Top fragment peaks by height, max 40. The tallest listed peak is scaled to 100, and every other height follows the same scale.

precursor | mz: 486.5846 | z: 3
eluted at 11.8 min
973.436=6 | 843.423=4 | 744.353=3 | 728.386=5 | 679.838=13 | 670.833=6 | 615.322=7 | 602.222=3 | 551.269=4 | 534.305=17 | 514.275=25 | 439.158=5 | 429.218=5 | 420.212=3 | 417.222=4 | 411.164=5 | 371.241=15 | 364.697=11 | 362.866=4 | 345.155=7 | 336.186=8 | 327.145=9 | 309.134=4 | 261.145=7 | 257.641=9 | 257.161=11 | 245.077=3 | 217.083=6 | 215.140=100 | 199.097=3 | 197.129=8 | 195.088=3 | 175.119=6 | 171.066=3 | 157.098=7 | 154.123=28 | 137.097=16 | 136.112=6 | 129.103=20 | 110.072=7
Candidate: VGSLKNEDTPNRQ (firm)
Modifications: none; Chemical formula: C59H100N20O23; Precursor mass error: +3.4 ppm; Matched intensity: 25%; Bond coverage: 7 of 12; Source protein: Secretogranin-2 (Scg2, Q03517)
Labelled peaks:
- y4, 514.275
- a2, 129.103
- y12++, 679.838
- y4++, 257.641
- b2, 157.098
- y5, 615.322
- y8, 973.436
- y12-H2O++, 670.833
- y9++, 551.269
- y3, 417.222
- b8, 843.423

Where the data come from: organism=Mus musculus. Conditions of this sample: material: brain; strain: C57BL/KS; genotype: Lepr db/+; health: lean control; time: age 15 weeks. The samples were not digested with a protease. Fragmentation type: HCD.